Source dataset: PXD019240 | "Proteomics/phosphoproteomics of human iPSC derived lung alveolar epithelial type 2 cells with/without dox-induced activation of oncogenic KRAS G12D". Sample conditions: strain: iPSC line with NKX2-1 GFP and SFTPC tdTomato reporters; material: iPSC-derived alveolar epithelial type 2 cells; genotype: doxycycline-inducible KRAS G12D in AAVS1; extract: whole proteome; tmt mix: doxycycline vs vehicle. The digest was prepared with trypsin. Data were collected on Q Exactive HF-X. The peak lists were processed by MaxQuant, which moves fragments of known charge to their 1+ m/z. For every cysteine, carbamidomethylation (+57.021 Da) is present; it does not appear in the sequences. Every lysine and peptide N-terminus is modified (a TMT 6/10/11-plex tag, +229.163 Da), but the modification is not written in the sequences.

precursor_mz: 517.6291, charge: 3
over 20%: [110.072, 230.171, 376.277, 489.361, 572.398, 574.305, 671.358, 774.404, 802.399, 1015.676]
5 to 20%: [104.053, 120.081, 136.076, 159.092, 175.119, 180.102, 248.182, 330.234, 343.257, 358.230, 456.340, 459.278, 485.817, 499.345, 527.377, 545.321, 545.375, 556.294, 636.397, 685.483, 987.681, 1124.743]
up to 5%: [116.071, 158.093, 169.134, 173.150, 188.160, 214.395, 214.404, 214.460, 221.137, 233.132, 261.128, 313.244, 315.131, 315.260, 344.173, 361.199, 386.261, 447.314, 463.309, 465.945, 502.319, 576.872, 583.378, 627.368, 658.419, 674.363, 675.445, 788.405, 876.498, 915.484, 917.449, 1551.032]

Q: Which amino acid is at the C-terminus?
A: It is lysine (K).

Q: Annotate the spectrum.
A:
| m/z | ion |
|---|---|
| 104.053 | imm. M |
| 230.171 | intact tag |
| 233.132 | int. IM[Oxidation]-CO |
| 261.128 | int. IM[Oxidation] |
| 330.234 | a(1) |
| 358.230 | b(1) |
| 376.277 | y(1) |
| 459.278 | b(2) |
| 489.361 | y(2) |
| 556.294 | b(3)-H2O |
| 572.398 | y(3)-CH4SO |
| 574.305 | b(3) |
| 636.397 | y(3) |
| 671.358 | b(4) |
| 685.483 | y(4)-CH4SO |
| 774.404 | a(5) |
| 802.399 | b(5) |
| 915.484 | b(6) |

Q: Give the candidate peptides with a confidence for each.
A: QTDPMIM[Oxidation]LK - confident